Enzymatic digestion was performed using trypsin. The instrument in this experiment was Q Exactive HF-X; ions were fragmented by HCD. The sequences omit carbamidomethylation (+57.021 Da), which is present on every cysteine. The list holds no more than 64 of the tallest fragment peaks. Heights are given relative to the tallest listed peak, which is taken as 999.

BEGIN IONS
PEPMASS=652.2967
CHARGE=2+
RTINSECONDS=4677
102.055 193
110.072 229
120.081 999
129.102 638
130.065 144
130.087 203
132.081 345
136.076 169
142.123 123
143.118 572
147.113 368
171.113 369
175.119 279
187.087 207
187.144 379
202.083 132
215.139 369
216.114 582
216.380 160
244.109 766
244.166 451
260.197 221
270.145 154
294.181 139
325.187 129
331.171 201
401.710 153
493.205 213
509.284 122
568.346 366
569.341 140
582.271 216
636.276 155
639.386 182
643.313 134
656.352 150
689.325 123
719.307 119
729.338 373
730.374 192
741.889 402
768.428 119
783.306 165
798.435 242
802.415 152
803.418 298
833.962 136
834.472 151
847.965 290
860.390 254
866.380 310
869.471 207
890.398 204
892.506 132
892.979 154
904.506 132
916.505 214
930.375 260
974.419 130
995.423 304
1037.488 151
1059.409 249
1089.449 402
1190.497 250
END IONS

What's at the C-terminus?
Lysine (K).

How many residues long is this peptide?
Residues: 11.

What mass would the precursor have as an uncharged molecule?
A neutral mass of 1302.579 Da follows from (m/z − 1.00728) × 2.

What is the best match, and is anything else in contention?
ITDNMFCAGFK [99%]

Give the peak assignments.
120.081: immonium F
129.102: y1-H2O
130.087: y1-NH3
147.113: y1
187.144: a2
215.139: b2
294.181: y2
582.271: y5
729.338: y6
974.419: y8
1089.449: y9
1190.497: y10
Looks chimeric with: RPPSAFFLFCSENRPK (3+, m/z 651.67): y2 244.166, b5 509.284, b6 656.352, b7 803.418, b8 916.505, y8 1037.488